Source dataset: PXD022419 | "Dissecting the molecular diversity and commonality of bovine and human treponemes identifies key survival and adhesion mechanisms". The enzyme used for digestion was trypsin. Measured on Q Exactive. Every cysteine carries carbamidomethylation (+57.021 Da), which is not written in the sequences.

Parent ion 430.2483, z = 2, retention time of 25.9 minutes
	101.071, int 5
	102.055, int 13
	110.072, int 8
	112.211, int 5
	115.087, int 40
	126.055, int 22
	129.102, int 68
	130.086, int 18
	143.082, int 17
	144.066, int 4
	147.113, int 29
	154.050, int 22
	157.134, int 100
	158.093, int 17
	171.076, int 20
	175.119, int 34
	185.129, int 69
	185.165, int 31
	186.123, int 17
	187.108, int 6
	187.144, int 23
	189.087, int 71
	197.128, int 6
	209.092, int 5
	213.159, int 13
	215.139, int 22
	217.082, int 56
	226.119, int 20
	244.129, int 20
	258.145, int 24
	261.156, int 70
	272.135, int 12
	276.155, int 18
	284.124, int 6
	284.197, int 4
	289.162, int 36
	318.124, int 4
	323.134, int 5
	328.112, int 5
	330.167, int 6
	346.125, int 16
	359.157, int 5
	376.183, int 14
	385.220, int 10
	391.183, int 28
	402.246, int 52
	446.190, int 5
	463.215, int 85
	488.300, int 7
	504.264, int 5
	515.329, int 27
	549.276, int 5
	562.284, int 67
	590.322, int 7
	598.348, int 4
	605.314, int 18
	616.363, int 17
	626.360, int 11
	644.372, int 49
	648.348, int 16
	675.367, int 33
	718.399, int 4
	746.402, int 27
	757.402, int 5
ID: LAIVSDNK - confident, 98%
Modifications: none
Theoretical neutral mass: 858.4811 Da
Explained intensity: 41%
Backbone bonds with an ion: 7 of 7
Stretches of unproven order: none
Peak annotations:
	101.071, int 5 (unassigned)
	102.055, int 13 (unassigned)
	110.072, int 8 (unassigned)
	112.211, int 5 (unassigned)
	115.087, int 40 (unassigned)
	126.055, int 22 (unassigned)
	129.102, int 68 (y1-H2O)
	130.086, int 18 (y1-NH3)
	143.082, int 17 (unassigned)
	144.066, int 4 (unassigned)
	147.113, int 29 (y1)
	154.050, int 22 (unassigned)
	157.134, int 100 (a2)
	158.093, int 17 (unassigned)
	171.076, int 20 (unassigned)
	175.119, int 34 (unassigned)
	185.129, int 69 (b2)
	185.165, int 31 (unassigned)
	186.123, int 17 (unassigned)
	187.108, int 6 (unassigned)
	187.144, int 23 (unassigned)
	189.087, int 71 (unassigned)
	197.128, int 6 (unassigned)
	209.092, int 5 (unassigned)
	213.159, int 13 (unassigned)
	215.139, int 22 (unassigned)
	217.082, int 56 (unassigned)
	226.119, int 20 (unassigned)
	244.129, int 20 (y2-NH3)
	258.145, int 24 (unassigned)
	261.156, int 70 (y2)
	272.135, int 12 (unassigned)
	276.155, int 18 (unassigned)
	284.124, int 6 (unassigned)
	284.197, int 4 (AIV internal)
	289.162, int 36 (unassigned)
	318.124, int 4 (unassigned)
	323.134, int 5 (unassigned)
	328.112, int 5 (unassigned)
	330.167, int 6 (unassigned)
	346.125, int 16 (unassigned)
	359.157, int 5 (y3-NH3)
	376.183, int 14 (y3)
	385.220, int 10 (unassigned)
	391.183, int 28 (unassigned)
	402.246, int 52 (unassigned)
	446.190, int 5 (y4-NH3)
	463.215, int 85 (y4)
	488.300, int 7 (unassigned)
	504.264, int 5 (unassigned)
	515.329, int 27 (unassigned)
	549.276, int 5 (unassigned)
	562.284, int 67 (y5)
	590.322, int 7 (unassigned)
	598.348, int 4 (unassigned)
	605.314, int 18 (unassigned)
	616.363, int 17 (unassigned)
	626.360, int 11 (unassigned)
	644.372, int 49 (unassigned)
	648.348, int 16 (unassigned)
	675.367, int 33 (y6)
	718.399, int 4 (unassigned)
	746.402, int 27 (y7)
	757.402, int 5 (unassigned)
Looks chimeric with: AALTIDEK (2+, m/z 430.74): 143.082 [b2], 276.155 [y2], 391.183 [y3], 504.264 [y4], 605.314 [y5], 718.399 [y6]